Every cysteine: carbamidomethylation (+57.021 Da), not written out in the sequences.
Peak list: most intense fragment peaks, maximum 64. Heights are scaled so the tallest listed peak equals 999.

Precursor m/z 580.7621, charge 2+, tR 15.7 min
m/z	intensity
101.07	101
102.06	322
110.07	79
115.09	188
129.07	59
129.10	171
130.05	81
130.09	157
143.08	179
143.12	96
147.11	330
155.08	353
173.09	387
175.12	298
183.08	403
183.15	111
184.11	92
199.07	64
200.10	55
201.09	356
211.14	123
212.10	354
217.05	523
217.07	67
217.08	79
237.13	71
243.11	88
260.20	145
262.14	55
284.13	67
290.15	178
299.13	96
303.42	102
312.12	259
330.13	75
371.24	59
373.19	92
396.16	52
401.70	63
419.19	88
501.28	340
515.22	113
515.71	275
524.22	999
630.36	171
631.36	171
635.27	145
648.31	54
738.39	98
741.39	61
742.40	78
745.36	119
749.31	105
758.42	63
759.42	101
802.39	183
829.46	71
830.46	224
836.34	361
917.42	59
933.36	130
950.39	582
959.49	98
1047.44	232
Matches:
  IPNSNSEEDR: confident, 99%
Monoisotopic mass: 1159.5105 Da
Matched intensity: 37%
Bond coverage: 8 of 9
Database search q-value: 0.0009
Protein: Transmembrane 4 L6 family member 20 (Tm4sf20, Q9CQY8)
Residues: 171-180
Peak identities:
101.07	101	unassigned
102.06	322	imm E
110.07	79	unassigned
115.09	188	unassigned
129.07	59	unassigned
129.10	171	unassigned
130.05	81	unassigned
130.09	157	unassigned
143.08	179	unassigned
143.12	96	unassigned
147.11	330	unassigned
155.08	353	unassigned
173.09	387	unassigned
175.12	298	y1
183.08	403	unassigned
183.15	111	a2
184.11	92	unassigned
199.07	64	unassigned
200.10	55	unassigned
201.09	356	unassigned
211.14	123	b2
212.10	354	unassigned
217.05	523	unassigned
217.07	67	unassigned
217.08	79	unassigned
237.13	71	unassigned
243.11	88	unassigned
260.20	145	unassigned
262.14	55	unassigned
284.13	67	unassigned
290.15	178	y2
299.13	96	internal PNS
303.42	102	unassigned
312.12	259	unassigned
330.13	75	unassigned
371.24	59	unassigned
373.19	92	unassigned
396.16	52	unassigned
401.70	63	unassigned
419.19	88	y3
501.28	340	unassigned
515.22	113	y9-H2O^2
515.71	275	y9-NH3^2
524.22	999	y9^2
630.36	171	unassigned
631.36	171	unassigned
635.27	145	y5
648.31	54	unassigned
738.39	98	unassigned
741.39	61	unassigned
742.40	78	unassigned
745.36	119	unassigned
749.31	105	y6
758.42	63	unassigned
759.42	101	unassigned
802.39	183	unassigned
829.46	71	unassigned
830.46	224	unassigned
836.34	361	y7
917.42	59	unassigned
933.36	130	y8-NH3
950.39	582	y8
959.49	98	unassigned
1047.44	232	y9

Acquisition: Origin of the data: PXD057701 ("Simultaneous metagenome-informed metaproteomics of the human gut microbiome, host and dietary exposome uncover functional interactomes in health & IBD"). Species listed for the study: Homo sapiens and Mus musculus. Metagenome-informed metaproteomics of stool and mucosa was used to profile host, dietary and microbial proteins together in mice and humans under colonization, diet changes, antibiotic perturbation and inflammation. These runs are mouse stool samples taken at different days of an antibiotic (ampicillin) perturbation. Enzyme: trypsin. Frag. method: HCD.